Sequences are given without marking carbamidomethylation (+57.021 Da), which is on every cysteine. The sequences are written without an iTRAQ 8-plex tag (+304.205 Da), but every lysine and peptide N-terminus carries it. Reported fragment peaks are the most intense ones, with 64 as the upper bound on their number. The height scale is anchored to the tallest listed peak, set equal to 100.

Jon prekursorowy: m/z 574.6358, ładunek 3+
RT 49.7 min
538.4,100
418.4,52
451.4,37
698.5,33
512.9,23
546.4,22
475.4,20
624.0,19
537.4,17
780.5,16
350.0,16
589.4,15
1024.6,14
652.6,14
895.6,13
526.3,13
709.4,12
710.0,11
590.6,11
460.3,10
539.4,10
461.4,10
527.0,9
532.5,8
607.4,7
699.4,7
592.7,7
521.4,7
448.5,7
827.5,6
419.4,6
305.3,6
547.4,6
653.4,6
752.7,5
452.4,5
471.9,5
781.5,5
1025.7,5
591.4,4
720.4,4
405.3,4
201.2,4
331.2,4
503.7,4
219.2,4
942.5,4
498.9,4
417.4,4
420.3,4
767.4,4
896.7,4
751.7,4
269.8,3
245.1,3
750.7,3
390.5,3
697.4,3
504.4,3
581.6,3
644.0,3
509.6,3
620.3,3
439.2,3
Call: LFSQDECSK (confidence 0.99)
Chemical formula: C60[13C]14H120N18[15N]2O24S; Monoisotopic mass: 1720.8915 Da; Error: -3.5 ppm; Explained intensity: 61%; Protein: RNA demethylase ALKBH5 (Alkbh5, D3ZKD3)
Identified fragments:
538.4,y2
418.4,b1
451.4,y1
698.5,y3
512.9,b6++
537.4,a2
780.5,b4
350.0,y3++
1024.6,b6
652.6,b3 or y8++
895.6,b5
539.4,y2 isotope
527.0,y6-H2O++
699.4,y3 isotope
521.4,y2-NH3
448.5,b5++
827.5,y4
419.4,b1 isotope
452.4,y1 isotope
471.9,y5++
781.5,b4 isotope
1025.7,b6 isotope
942.5,y5
896.7,b5 isotope
269.8,y2++

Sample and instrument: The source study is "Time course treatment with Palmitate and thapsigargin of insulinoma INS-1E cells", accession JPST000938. The specimen is from Rattus rattus. Experimental condition: material: INS-1E insulinoma cells; strain: INS-1E. Proteins were subjected to digestion with trypsin. Fragmentation was carried out by CID, with LTQ Orbitrap Velos as the instrument. Low-resolution MS/MS; allow 0.5 m/z on fragment masses.